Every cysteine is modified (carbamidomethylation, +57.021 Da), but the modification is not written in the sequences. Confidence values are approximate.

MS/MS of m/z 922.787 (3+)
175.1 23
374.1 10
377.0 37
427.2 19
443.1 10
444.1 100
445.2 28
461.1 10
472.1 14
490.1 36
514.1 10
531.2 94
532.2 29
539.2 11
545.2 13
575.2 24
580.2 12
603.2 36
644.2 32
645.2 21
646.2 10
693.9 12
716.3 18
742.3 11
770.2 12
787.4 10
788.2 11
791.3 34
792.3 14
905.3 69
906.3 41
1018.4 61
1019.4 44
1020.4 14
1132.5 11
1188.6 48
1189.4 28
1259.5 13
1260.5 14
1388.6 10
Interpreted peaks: 175.1 y1 +R | 444.1 y4 +PGD | 531.2 y5 +S | 644.2 y6 +L | 791.3 y7 +F | 905.3 y8 +N | 1188.6 y11 +GII | 1259.5 y12 +A | 1388.6 y13 +E | 377.0 b3 +NDM[+15.9949] | 490.1 b4 +L | 603.2 b5 +I | 716.3 b6 +L | 787.4 b7 +A | 427.2 y4-NH3 | 514.1 y5-NH3 | 472.1 b4-H2O | 770.2 b7-NH3 | 575.2 a5 | 1018.4 y9 or b10 | 445.2 y4 iso1 | 532.2 y5 iso1 | 792.3 y7 iso1 | 906.3 y8 iso1 | 1189.4 y11 iso1
Sequence: NDM[+15.9949]LILASSGTGAMEAGIINFLSPGDR
Assignment confidence: 0.99
Close rivals: none found
Modified residues: oxidation on M3; Elemental formula: C117H192N32O41S2; Monoisotopic mass: 2765.3364 Da; Explained intensity: 79%; Backbone bonds with an ion: 14 of 26; From protein: Serine--glyoxylate transaminase (Tery_3167, Q10ZM9); Residues: 54-80; Protein's organism: Trichodesmium erythraeum; Precursor neutral mass: 2765.339 Da; Order taken from the database: N1-M3, S8-M14, G17-I19, P24-D26

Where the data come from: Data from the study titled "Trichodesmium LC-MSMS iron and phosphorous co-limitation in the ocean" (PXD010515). Sample: Trichodesmium erythraeum IMS101. Recorded for this sample: strain: IMS101. Protein digestion was performed with trypsin. Analysis was carried out on Orbitrap Fusion. Fragment tolerance: 0.5 m/z.